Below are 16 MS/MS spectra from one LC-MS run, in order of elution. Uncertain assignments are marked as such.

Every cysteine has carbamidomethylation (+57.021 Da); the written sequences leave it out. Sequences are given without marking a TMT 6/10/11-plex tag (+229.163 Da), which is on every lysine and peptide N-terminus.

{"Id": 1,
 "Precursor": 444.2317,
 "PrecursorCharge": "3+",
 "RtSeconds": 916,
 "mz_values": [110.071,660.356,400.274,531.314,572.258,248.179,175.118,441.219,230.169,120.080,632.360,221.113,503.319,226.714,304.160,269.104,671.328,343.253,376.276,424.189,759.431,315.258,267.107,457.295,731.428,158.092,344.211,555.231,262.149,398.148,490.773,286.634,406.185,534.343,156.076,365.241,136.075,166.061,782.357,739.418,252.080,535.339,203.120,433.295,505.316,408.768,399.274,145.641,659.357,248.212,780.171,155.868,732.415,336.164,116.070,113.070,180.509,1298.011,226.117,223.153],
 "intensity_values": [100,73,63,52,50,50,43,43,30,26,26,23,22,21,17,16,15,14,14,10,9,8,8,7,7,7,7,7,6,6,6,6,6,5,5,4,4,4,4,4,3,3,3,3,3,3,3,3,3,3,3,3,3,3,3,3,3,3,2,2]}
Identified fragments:
mz,ion
175.118,y1 +R
304.160,y2 +E
441.219,y3 +H
221.113,y3²⁺
572.258,y4 +M
286.634,y4²⁺
671.328,y5 +V
336.164,y5²⁺
343.253,b1 +L
400.274,b2 +G
531.314,b3 +M
660.356,b4 +E
759.431,b5 +V
158.092,y1-NH3
424.189,y3-NH3
555.231,y4-NH3
782.357,y6-H2O
315.258,a1
503.319,a3
632.360,a4
731.428,a5
267.107,internal HE
269.104,internal MH
398.148,internal MHE
110.071,imm H
230.169,whole tag
Rank 1: LGMEVMHER (confident, 99%)

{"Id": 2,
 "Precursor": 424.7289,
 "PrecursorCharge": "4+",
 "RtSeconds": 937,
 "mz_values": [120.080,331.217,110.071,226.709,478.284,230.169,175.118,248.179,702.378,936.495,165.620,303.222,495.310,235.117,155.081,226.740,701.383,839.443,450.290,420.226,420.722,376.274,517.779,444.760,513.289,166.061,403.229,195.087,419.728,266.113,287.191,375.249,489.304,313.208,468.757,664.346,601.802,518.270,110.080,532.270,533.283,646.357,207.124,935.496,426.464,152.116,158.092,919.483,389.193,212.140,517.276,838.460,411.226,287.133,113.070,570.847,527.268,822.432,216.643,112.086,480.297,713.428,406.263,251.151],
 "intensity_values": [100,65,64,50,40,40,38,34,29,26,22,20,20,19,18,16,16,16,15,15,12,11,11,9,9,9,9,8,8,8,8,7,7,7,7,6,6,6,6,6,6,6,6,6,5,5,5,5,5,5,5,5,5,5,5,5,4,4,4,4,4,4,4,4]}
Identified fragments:
mz,ion
175.118,y1 +R
403.229,y3 +VE
532.270,y4 +Q[+0.9840]
702.378,y6 +GI
839.443,y7 +H
420.226,y7²⁺
936.495,y8 +P
468.757,y8²⁺
517.276,y9²⁺ +P
331.217,b1 +T
478.284,b2 +F
158.092,y1-NH3
287.133,y2-NH3
822.432,y7-NH3
411.226,y7-H2O²⁺
919.483,y8-NH3
646.357,b4-NH3
517.779,b8-NH3²⁺
303.222,a1
450.290,a2
155.081,internal GP
195.087,internal HG
207.124,internal PH-CO
235.117,internal PH
389.193,internal GPPH
110.071,imm H
112.086,imm R-NH3
120.080,imm F
230.169,whole tag
420.722,y7²⁺ iso1
Rank 1: TFQGPPHGIQ[+0.9840]VER (confident, 98%)

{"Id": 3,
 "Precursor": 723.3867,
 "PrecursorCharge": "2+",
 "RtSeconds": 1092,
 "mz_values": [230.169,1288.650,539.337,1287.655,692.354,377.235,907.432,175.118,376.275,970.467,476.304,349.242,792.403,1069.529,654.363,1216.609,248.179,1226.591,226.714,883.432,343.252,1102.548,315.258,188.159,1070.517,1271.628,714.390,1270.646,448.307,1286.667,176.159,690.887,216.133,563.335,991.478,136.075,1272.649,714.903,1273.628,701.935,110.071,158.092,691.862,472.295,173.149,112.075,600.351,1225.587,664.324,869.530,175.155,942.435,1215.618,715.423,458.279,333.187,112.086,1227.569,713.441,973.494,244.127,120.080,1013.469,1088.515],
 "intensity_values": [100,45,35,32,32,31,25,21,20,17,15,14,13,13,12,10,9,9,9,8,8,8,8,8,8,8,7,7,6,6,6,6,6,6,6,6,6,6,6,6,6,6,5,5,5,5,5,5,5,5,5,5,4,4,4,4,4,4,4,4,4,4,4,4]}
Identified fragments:
mz,ion
376.275,y1 +K
539.337,y2 +Y
654.363,y3 +D
883.432,y6 +GGD
970.467,y7 +S
1069.529,y8 +V
377.235,b1 +F
476.304,b2 +V
563.335,b3 +S
792.403,b6 +GGD
907.432,b7 +D
349.242,a1
448.307,a2
714.390,p-H2O²⁺
244.127,internal VSG
120.080,imm F
136.075,imm Y
230.169,whole tag
714.903,p-H2O²⁺ iso1
1070.517,y8 iso1
Rank 1: FVSGGDDYK (confident, 99%)

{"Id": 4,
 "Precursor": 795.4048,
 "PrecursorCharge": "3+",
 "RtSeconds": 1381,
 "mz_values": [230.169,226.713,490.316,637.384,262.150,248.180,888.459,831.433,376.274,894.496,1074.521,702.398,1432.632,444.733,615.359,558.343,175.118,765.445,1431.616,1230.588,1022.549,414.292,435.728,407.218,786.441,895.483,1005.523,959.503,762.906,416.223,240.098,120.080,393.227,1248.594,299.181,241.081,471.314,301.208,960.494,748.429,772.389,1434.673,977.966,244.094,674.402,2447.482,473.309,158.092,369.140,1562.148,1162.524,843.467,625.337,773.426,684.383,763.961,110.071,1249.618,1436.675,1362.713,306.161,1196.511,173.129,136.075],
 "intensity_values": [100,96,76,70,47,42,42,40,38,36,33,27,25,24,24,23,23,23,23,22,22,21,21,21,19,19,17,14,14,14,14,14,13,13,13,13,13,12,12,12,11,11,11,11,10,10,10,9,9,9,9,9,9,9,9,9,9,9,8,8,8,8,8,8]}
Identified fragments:
mz,ion
376.274,y1 +K
490.316,y2 +N
637.384,y3 +F
765.445,y4 +Q
894.496,y5 +E
1022.549,y6 +Q
301.208,b1 +A
414.292,b2 +I
471.314,b3 +G
558.343,b4 +S
615.359,b5 +G
702.398,b6 +S
831.433,b7 +E
888.459,b8 +G
959.503,b9 +A
1074.521,b10 +D
1248.594,b12 +SS
748.429,y4-NH3
1005.523,y6-NH3
684.383,b6-H2O
1230.588,b12-H2O
674.402,a6
244.094,internal GAD
120.080,imm F
230.169,whole tag
960.494,b9 iso1
1249.618,b12 iso1
Rank 1: AIGSGSEGADSSLQEQFNK at M+1 (confident, 99%)

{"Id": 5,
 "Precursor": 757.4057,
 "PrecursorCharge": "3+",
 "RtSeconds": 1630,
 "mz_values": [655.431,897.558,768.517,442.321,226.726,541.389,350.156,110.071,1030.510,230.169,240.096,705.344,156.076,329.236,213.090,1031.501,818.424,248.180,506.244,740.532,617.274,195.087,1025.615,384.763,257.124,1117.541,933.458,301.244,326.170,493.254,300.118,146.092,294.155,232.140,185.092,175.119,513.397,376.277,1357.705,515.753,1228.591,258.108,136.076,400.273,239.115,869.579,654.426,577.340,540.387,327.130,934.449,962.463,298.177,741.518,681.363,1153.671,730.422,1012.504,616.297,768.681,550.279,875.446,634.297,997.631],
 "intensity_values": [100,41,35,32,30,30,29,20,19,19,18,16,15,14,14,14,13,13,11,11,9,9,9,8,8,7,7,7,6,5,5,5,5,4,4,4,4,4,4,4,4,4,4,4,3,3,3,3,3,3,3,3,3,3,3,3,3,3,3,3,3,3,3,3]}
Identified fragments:
mz,ion
156.076,y1 +H
350.156,y3 +HG
506.244,y5 +GV
634.297,y6 +Q
705.344,y7 +A
818.424,y8 +I
933.458,y9 +D
1030.510,y10 +P
515.753,y10²⁺
1117.541,y11 +S
329.236,b1 +V
442.321,b2 +L
541.389,b3 +V
655.431,b4 +N
768.517,b5 +I
897.558,b6 +E
1025.615,b7 +Q
1153.671,b8 +Q
195.087,y2-H2O
617.274,y6-NH3
1012.504,y10-H2O
301.244,a1
513.397,a3
997.631,a7
185.092,internal SP
213.090,internal PD
240.096,internal EQ-H2O
257.124,internal QQ
258.108,internal EQ
294.155,internal GVH
300.118,internal SPD
326.170,internal PDI
110.071,imm H
230.169,whole tag
934.449,y9 iso1
1031.501,y10 iso1
Rank 1: VLVNIEQQSPDIAQGVHGH (confident, 99%)

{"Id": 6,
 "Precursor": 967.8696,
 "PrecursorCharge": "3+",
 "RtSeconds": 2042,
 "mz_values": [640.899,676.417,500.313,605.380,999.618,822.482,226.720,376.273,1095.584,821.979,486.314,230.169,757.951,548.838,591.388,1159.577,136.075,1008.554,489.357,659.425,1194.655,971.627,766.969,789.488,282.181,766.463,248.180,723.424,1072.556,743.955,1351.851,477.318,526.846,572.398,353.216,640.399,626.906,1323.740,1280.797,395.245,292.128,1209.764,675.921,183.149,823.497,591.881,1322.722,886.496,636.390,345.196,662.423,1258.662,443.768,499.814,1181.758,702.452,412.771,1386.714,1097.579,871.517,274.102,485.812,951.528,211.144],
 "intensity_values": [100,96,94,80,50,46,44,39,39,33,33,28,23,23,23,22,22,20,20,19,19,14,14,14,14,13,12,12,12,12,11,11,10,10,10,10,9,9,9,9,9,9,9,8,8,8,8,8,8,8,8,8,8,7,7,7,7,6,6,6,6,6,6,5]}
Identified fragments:
mz,ion
376.273,y1 +K
489.357,y2 +I
636.390,y3 +M[+15.9949]
723.424,y4 +S
886.496,y5 +Y
1072.556,y7 +GE
1159.577,y8 +S
1258.662,y9 +V
1386.714,y10 +Q
345.196,b1 +D
702.452,b2 +K
789.488,b3 +S
395.245,b3²⁺
443.768,b4²⁺ +P
999.618,b5 +L
500.313,b5²⁺
548.838,b6²⁺ +P
1209.764,b7 +I
605.380,b7²⁺
1280.797,b8 +A
640.899,b8²⁺
1351.851,b9 +A
676.417,b9²⁺
757.951,b10²⁺ +Y
821.979,b11²⁺ +Q
871.517,b12²⁺ +V
572.398,y3-CH4SO
659.425,y4-CH4SO
353.216,y4-H2O²⁺
822.482,y5-CH4SO
951.528,y6-CH4SO
1008.554,y7-CH4SO
1095.584,y8-CH4SO
1194.655,y9-CH4SO
1322.722,y10-CH4SO
971.627,a5
1181.758,a7
183.149,internal PL-CO
211.144,internal PL
274.102,internal SGE
282.181,internal PIA
292.128,internal YQ
136.075,imm Y
230.169,whole tag
823.497,y5-CH4SO iso1
1323.740,y10-CH4SO iso1
Rank 1: DKSPLPIAAYQVSGEYSM[+15.9949]IK at M+1 (confident, 99%)

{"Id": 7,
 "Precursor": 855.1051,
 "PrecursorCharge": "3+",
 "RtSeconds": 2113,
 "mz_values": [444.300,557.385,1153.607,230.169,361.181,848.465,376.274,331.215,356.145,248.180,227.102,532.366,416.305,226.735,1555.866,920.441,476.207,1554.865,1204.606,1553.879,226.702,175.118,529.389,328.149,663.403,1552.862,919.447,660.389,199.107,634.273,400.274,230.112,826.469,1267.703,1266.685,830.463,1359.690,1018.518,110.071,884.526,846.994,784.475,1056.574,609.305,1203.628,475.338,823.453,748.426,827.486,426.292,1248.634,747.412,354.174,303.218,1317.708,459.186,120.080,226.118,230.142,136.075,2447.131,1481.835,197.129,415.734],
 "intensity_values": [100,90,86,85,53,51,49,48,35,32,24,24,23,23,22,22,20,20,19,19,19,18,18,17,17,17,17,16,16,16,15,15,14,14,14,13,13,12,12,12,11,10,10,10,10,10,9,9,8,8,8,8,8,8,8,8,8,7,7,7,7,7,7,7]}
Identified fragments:
mz,ion
175.118,y1 +R
361.181,y3 +GE
476.207,y4 +N[+0.9840]
634.273,y6 +SA
919.447,y9 +ATI
1018.518,y10 +V
400.274,b2 +AV
660.389,b4 +M[+15.9949]I
747.412,b5 +S
848.465,b6 +T
1203.628,b9 +PEE
459.186,y4-NH3
784.475,b6-CH4SO
830.463,b6-H2O
1056.574,b8-H2O
230.169,whole tag
Rank 1: AVM[+15.9949]ISTPEEITQVATISAN[+0.9840]GER (confident, 99%)

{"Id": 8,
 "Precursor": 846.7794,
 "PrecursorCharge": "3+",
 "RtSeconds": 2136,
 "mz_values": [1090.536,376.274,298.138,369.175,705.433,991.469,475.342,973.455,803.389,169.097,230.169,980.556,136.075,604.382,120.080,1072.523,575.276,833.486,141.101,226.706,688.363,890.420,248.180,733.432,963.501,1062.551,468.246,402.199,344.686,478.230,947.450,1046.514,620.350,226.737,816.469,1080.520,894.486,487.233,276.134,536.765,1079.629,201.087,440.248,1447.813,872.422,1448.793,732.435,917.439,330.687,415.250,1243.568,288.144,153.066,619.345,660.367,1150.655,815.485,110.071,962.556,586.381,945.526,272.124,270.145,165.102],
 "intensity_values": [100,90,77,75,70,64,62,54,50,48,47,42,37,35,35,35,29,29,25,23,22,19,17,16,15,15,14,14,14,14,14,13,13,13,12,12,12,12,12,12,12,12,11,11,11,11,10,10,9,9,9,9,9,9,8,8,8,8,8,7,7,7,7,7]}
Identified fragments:
mz,ion
376.274,y1 +K
475.342,y2 +V
604.382,y3 +E
705.433,y4 +T
833.486,y5 +Q
980.556,y6 +F
1079.629,y7 +V
1150.655,y8 +A
415.250,b2 +AN
575.276,b3 +C
688.363,b4 +I
803.389,b5 +D
890.420,b6 +S
991.469,b7 +T
1090.536,b8 +V
586.381,y3-H2O
815.485,y5-H2O
816.469,y5-NH3
962.556,y6-H2O
973.455,b7-H2O
1072.523,b8-H2O
660.367,a4
1062.551,a8
141.101,internal PA-CO
169.097,internal PA
201.087,internal AE
272.124,internal AEA
276.134,internal FQ
298.138,internal PAE
369.175,internal PAEA
468.246,internal PAEAV
120.080,imm F
230.169,whole tag
Rank 1: ANCIDSTVPAEAVFQTEVK at M+1 (confident, 99%)

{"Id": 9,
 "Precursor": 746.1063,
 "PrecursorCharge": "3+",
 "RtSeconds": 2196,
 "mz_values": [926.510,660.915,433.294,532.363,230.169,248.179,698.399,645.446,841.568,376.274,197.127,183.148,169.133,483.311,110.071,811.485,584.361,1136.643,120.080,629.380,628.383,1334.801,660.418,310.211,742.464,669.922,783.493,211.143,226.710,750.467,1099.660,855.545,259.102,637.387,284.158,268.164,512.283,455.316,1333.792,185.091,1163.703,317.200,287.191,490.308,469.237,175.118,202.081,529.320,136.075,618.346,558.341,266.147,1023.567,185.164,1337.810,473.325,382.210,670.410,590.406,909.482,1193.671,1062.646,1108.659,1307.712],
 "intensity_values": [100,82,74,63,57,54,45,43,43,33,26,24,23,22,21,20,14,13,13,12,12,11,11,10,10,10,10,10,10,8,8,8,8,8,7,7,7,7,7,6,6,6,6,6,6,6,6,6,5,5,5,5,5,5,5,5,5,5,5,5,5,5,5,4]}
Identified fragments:
mz,ion
376.274,y1 +K
433.294,y2 +G
532.363,y3 +V
645.446,y4 +I
841.568,y6 +PV
1099.660,y9 +GNS
287.191,b1 +G
483.311,b3 +PV
584.361,b4 +T
698.399,b5 +N
811.485,b6 +I
926.510,b7 +D
1023.567,b8 +P
1136.643,b9 +I
1193.671,b10 +G
1307.712,b11 +N
909.482,b7-NH3
455.316,a3
670.410,a5
783.493,a6
1108.659,a9
169.133,internal PV-CO
183.148,internal PI-CO
185.091,internal SP
197.127,internal PV
202.081,internal NS
211.143,internal PI
259.102,internal GNS
266.147,internal SPV-H2O
268.164,internal PIG
284.158,internal SPV
310.211,internal PVI
382.210,internal PIGN
469.237,internal PIGNS
230.169,whole tag
Rank 1: GPVTNIDPIGNSPVIVGK at M+1 (confident, 99%)

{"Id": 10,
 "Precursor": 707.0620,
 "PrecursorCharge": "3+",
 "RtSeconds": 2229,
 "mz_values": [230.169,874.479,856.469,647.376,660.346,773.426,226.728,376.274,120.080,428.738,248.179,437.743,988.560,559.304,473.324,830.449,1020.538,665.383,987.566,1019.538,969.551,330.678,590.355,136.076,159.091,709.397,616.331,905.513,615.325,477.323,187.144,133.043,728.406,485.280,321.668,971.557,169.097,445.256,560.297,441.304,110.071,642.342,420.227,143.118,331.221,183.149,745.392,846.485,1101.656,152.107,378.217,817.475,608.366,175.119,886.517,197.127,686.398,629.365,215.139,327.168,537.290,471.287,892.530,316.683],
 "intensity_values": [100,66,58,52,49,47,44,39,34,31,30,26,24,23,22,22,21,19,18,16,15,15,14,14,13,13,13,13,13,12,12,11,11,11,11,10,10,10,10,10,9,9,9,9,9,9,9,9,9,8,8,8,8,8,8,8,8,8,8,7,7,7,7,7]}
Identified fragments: nothing assigned
Rank 1: unassigned

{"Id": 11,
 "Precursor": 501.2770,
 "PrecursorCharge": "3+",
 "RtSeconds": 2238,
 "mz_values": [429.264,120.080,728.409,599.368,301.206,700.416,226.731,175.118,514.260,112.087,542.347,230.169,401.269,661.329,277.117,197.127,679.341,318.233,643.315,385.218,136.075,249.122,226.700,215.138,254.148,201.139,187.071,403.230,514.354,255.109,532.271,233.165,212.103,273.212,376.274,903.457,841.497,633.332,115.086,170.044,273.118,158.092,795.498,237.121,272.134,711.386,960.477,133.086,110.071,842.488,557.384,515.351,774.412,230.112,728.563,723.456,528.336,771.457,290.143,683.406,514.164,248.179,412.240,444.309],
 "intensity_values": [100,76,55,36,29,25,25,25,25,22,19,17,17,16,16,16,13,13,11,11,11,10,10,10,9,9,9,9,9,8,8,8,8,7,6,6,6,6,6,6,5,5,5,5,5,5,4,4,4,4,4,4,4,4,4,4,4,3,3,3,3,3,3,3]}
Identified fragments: nothing assigned
Rank 1: no peptide assigned

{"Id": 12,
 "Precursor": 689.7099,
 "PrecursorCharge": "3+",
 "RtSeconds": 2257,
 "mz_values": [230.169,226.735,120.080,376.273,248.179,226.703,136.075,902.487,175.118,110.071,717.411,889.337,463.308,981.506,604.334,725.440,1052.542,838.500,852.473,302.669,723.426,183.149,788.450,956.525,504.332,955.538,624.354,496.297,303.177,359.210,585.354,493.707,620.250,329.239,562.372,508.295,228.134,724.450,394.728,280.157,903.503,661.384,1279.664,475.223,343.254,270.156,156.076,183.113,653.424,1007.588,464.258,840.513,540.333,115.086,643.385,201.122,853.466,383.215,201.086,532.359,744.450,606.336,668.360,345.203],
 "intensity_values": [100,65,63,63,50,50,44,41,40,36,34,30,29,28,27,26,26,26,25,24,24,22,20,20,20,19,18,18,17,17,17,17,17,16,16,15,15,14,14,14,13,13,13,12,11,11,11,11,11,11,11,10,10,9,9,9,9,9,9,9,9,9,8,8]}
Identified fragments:
mz,ion
175.118,y1 +R
383.215,y3 +AH
496.297,y4 +I
624.354,y5 +Q
723.426,y6 +V
852.473,y7 +E
981.506,y8 +E
1052.542,y9 +A
1279.664,y11 +NL
604.334,b3 +M[+15.9949]LN
717.411,b4 +L
788.450,b5 +A
902.487,b6 +N
540.333,b3-CH4SO
653.424,b4-CH4SO
724.450,b5-CH4SO
838.500,b6-CH4SO
110.071,imm H
230.169,whole tag
853.466,y7 iso1
903.503,b6 iso1
Rank 1: M[+15.9949]LNLANLAEEVQIAHR (confident, 99%)

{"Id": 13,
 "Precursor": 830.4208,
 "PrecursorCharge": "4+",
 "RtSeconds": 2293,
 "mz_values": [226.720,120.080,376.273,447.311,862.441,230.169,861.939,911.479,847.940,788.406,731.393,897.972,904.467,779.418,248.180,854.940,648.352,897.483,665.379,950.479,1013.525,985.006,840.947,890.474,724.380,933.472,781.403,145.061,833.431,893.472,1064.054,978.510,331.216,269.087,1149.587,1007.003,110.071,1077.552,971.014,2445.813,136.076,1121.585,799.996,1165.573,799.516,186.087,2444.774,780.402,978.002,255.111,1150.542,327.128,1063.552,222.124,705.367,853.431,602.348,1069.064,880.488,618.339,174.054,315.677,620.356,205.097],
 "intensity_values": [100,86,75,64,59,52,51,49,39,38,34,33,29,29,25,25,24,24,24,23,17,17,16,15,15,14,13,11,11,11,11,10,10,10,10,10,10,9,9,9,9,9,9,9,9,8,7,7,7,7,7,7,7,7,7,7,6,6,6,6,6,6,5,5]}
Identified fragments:
mz,ion
376.273,y1 +K
447.311,y2 +A
665.379,y3 +W[+31.9898]
779.418,y4 +N
893.472,y5 +N
950.479,y6 +G
1165.573,y9 +SGA
331.216,b1 +T
648.352,b4 +GPY
705.367,b5 +G
833.431,b6 +Q
731.393,b11²⁺
788.406,b12²⁺ +N
861.939,b13²⁺ +F
911.479,b14²⁺ +V
985.006,b15²⁺ +F
1013.525,b16²⁺ +G
1077.552,b17²⁺ +Q
853.431,b13-NH3²⁺
620.356,a4
145.061,internal SG
186.087,internal GQ
205.097,internal FG
327.128,internal PDN
120.080,imm F
136.076,imm Y
230.169,whole tag
862.441,b13²⁺ iso1
Rank 1: TGPYGQIFRPDNFVFGQSGAGNNW[+31.9898]AK (fairly confident, 90%)

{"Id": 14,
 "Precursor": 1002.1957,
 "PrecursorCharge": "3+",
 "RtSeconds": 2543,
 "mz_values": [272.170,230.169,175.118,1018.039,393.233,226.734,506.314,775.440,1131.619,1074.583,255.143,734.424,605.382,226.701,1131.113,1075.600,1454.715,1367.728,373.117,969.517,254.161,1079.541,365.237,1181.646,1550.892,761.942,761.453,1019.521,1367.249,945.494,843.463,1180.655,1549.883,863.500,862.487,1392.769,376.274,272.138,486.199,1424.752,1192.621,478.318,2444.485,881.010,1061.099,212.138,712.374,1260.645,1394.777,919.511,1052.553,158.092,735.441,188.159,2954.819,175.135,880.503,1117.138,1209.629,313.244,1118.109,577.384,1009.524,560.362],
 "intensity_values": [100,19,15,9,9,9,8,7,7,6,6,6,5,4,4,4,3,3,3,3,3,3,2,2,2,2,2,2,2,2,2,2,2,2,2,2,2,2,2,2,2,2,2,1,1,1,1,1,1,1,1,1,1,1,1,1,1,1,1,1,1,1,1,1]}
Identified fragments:
mz,ion
175.118,y1 +R
272.170,y2 +P
969.517,y8
1454.715,y12
393.233,b1 +Y
506.314,b2 +L
605.382,b3 +V
734.424,b4 +E
862.487,b5 +Q
919.511,b6 +G
1079.541,b7 +C
1192.621,b8 +I
1549.883,b9 +K
775.440,b9²⁺
880.503,b11²⁺ +PL
1018.039,b13²⁺ +CD
1074.583,b14²⁺ +L
1131.113,b15²⁺ +L
1180.655,b16²⁺ +V
158.092,y1-NH3
254.161,y2-H2O
255.143,y2-NH3
1009.524,b13-NH3²⁺
365.237,a1
478.318,a2
577.384,a3
373.117,internal CPD
486.199,internal PLCD
712.374,internal PLCDLL
230.169,whole tag
863.500,b5 iso1
881.010,b11²⁺ iso1
1131.619,b15²⁺ iso1
1550.892,b9 iso1
Rank 1: YLVEQGCIKPLCDLLVCPDPR at M+1 (confident, 99%)

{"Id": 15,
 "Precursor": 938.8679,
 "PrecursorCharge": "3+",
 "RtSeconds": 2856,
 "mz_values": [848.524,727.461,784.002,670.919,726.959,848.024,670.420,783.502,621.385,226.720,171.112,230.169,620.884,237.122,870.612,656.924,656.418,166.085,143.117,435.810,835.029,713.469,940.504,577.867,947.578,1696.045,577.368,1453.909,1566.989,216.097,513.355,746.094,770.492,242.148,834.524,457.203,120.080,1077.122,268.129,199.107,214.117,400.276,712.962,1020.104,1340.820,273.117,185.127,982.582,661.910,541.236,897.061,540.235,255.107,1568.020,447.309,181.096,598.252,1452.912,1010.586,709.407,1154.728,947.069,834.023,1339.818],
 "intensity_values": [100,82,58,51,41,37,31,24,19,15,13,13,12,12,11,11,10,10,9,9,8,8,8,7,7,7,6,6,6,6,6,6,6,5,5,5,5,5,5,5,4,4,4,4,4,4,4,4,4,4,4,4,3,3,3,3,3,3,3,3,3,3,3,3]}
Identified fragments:
mz,ion
166.085,y1 +F
237.122,y2 +A
400.276,b2 +GL
513.355,b3 +I
870.612,b4 +K
435.810,b4²⁺
577.368,b7²⁺ +PGE
620.884,b8²⁺ +S
1339.818,b9 +V
670.420,b9²⁺
1452.912,b10 +L
726.959,b10²⁺
783.502,b11²⁺ +I
848.024,b12²⁺ +E
947.069,b14²⁺ +PT
661.910,b9-NH3²⁺
1010.586,b16-NH3²⁺
214.117,internal GVG
242.148,internal GLA
255.107,internal GNT-H2O
273.117,internal GNT
457.203,internal PTSGN
120.080,imm F
230.169,whole tag
577.867,b7²⁺ iso1
621.385,b8²⁺ iso1
1340.820,b9 iso1
Rank 1: GLIKPGESVLIEPTSGNTGVGLAF (confident, 99%)

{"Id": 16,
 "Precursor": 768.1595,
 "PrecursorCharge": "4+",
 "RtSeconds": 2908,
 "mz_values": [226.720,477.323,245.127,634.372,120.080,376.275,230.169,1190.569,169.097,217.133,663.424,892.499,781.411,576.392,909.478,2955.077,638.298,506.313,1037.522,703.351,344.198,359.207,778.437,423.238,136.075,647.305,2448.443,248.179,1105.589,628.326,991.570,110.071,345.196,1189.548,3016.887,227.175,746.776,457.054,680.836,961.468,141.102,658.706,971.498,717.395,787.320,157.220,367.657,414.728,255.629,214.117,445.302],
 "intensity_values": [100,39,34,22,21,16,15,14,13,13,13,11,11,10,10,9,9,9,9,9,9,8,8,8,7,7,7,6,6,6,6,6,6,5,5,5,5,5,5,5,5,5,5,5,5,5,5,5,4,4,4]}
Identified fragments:
mz,ion
376.275,y1 +K
477.323,y2 +T
576.392,y3 +V
663.424,y4 +S
778.437,y5 +D
892.499,y6 +N
991.570,y7 +V
1105.589,y8 +N
506.313,b2 +LY
634.372,b3 +Q
781.411,b4 +M[+15.9949]
909.478,b5 +Q
1037.522,b6 +Q
230.169,y2-H2O²⁺
120.080,imm F
136.075,imm Y
Rank 1: LYQM[+15.9949]QQN[+0.9840]GTLLFPAINVNDSVTK (fairly confident, 85%); LYQM[+15.9949]QQNGTLLFPAIN[+0.9840]VNDSVTK (doubtful, 5%)

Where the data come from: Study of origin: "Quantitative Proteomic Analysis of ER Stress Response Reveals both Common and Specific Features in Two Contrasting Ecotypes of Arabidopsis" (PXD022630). Organism of origin: Arabidopsis thaliana. Conditions of this sample: material: whole seedlings. Digest: trypsin. Recorded with HCD fragmentation (instrument: Q Exactive).